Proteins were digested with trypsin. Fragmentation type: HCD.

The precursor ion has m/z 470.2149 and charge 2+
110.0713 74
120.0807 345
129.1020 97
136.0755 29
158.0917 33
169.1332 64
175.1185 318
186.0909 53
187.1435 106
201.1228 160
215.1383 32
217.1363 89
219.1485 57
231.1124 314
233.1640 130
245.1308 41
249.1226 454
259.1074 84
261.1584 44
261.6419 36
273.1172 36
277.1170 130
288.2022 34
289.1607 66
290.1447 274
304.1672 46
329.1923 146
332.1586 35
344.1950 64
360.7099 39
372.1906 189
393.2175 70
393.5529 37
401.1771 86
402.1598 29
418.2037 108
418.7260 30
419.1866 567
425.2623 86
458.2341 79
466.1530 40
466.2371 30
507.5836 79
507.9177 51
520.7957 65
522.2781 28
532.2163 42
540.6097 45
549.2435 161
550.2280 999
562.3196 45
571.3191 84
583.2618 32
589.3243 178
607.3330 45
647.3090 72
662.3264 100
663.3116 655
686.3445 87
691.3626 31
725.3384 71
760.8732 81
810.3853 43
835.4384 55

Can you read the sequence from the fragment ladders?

The 2+ precursor ion, m/z 470.2149, has neutral mass 938.415 Da.

y fragments, read from the C-terminus, starting with one water and one proton (19.018):
y1 175.1185: +156.1007 = R
y2 290.1447: +115.0262 = perhaps D
y3 419.1866: +129.0419 = E
y4 550.2280: +131.0414 = M
y5 663.3116: +113.0836 = L/I
y6 810.3853: +147.0737 = F
From the end of the y ladder to the whole peptide (MH+): 129.04 = E

So far the sequence reads EFLME[115.0262]R, with masses in place of the unread parts. Read L as L or I.

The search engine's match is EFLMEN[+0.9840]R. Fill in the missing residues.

Gap 115.0262 -> N[+0.9840] (115.027)
Whole peptide: calculated 938.417 Da, measured 938.415.

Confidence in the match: 0.99
Peaks accounted for:
mz,ion
550.2280,y4+
663.3116,y5+
419.1866,y3+
249.1226,a2+
120.0807,F immonium
175.1185,y1+
290.1447,y2+
372.1906,b3-H2O+
233.1640,int(FL-CO)
277.1170,b2+
217.1363,int(LM-CO)
401.1771,y3-H2O+
259.1074,b2-H2O+
261.1584,int(FL)
810.3853,y6+
532.2163,y4-H2O+
245.1308,int(LM)
273.1172,y2-NH3+
332.1586,y5++
158.0917,y1-NH3+
402.1598,y3-NH3+